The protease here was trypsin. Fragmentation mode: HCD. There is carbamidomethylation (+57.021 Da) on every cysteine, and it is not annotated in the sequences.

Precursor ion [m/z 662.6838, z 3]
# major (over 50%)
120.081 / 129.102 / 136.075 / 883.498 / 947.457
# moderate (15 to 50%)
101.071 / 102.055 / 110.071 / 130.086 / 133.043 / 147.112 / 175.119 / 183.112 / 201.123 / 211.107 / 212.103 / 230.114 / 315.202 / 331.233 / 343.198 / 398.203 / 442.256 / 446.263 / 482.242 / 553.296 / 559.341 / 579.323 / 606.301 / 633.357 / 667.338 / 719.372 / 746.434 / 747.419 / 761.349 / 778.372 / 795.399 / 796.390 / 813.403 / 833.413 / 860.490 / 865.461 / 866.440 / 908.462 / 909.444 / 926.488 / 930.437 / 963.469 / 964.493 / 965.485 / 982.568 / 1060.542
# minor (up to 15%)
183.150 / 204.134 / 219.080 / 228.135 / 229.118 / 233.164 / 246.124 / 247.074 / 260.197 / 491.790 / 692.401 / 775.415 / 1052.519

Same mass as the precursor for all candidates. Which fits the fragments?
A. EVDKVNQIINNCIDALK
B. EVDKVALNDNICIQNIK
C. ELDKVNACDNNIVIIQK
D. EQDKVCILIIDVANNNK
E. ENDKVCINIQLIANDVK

The answer is A. Number of matched b and y ions: 12 for A, 5 for B, 2 for C, 1 for D and 2 for E.

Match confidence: 99%
Peak assignments:
947.457	y8
129.102	y1-H2O
1060.542	y9
201.123	a2
813.403	b7
147.112	y1
101.071	immonium Q
795.399	b7-H2O
343.198	VDK internal
833.413	y7
446.263	y4
926.488	b8
102.055	a1
398.203	b7-H2O 2+
667.338	b6-H2O
331.233	y3
930.437	y8-NH3
211.107	b2-H2O
130.086	y1-NH3
553.296	b5-H2O
796.390	b7-H2O isotope
719.372	y6
559.341	y5
133.043	immonium C(cam)
229.118	b2
260.197	y2